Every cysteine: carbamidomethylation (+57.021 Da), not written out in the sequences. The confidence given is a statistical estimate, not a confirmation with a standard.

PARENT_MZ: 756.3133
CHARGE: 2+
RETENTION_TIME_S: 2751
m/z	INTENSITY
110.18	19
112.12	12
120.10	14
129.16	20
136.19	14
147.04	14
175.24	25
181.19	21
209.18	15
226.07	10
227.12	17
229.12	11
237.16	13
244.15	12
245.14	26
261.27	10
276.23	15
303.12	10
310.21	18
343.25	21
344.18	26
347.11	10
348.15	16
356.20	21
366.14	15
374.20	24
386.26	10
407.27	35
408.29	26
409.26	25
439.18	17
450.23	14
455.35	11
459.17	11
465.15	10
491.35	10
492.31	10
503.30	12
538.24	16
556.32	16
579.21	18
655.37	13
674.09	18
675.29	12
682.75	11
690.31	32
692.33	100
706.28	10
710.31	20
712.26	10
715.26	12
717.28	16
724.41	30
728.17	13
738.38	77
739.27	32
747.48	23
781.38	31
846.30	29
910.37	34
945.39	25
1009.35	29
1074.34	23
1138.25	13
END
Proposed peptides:
1. M(ox)PEEVEAMEM(ox)QR (prob. 0.98)
Mods: oxidation on M1 and oxidation on M10
Molecular formula: C59H98N16O24S3
Calculated monoisotopic mass: 1510.6102 Da
Precursor mass error: +1.2 ppm
Explained intensity: 32%
Bond coverage: 10 of 11
Residues the ladder does not order: M1-P2
Ions assigned: 175.24 -> y1; 303.12 -> y2; 450.23 -> y3; 579.21 -> y4; 710.31 -> y5; 781.38 -> y6; 910.37 -> y7; 1009.35 -> y8; 245.14 -> b2; 374.20 -> b3; 503.30 -> b4; 692.33 -> y5-H2O; 227.12 -> b2-H2O; 356.20 -> b3-H2O; 120.10 -> a1; 747.48 -> precursor-H2O++

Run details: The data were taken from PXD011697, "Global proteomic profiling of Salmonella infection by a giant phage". Sample origin: Salmonella phage SPN3US. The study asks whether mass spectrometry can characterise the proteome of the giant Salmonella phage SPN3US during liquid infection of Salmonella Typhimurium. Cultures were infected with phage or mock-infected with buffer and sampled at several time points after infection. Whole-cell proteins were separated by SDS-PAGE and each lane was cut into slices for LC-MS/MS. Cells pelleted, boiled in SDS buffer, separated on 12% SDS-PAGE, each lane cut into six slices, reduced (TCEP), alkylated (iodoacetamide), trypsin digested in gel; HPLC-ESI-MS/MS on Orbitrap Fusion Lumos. Protease for the digest: trypsin. Data acquired on Orbitrap Fusion Lumos. The fragment scans are low resolution (about ±0.5 m/z).